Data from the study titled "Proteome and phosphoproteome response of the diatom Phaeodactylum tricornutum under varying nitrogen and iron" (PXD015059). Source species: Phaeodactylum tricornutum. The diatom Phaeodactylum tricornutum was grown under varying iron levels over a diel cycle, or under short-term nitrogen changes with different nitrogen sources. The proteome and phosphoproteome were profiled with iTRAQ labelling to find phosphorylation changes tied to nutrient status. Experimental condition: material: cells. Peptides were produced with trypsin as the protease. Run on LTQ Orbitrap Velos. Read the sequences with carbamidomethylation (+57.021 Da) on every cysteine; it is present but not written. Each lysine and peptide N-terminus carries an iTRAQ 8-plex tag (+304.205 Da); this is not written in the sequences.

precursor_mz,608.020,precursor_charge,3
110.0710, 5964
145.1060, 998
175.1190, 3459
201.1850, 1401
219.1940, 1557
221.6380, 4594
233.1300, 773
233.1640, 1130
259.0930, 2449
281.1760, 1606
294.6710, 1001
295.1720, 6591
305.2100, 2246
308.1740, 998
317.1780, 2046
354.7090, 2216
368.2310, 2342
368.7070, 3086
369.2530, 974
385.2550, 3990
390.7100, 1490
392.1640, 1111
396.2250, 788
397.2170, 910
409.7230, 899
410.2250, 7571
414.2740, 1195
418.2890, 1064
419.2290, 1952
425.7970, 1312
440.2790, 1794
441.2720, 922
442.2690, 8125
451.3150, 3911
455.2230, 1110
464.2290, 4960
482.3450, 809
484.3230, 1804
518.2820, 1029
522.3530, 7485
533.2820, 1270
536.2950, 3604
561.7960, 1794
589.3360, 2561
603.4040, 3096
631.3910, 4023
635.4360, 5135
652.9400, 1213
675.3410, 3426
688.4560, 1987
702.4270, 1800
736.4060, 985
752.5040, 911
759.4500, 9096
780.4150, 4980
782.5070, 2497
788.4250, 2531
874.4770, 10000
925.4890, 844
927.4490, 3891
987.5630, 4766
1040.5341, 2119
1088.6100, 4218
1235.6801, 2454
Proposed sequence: SGSPFM[+15.9949]LFLAK
Posterior probability: 0.99
PTMs: oxidation on M6
Molecular formula: C71[13C]14H136N18[15N]2O21S
Calculated mass: 1821.0320 Da
Explained intensity: 21%
Protein match: Long-chain acyl-CoA synthetase 4 (U5TS58)
Location: 361-371
Precursor neutral mass: 1821.038 Da
Marked peaks:
451.3150 → y1
522.3530 → y2
635.4360 → y3
782.5070 → y4
536.2950 → b3
780.4150 → b5
927.4490 → b6
1040.5341 → b7
518.2820 → b3-H2O
305.2100 → tag ion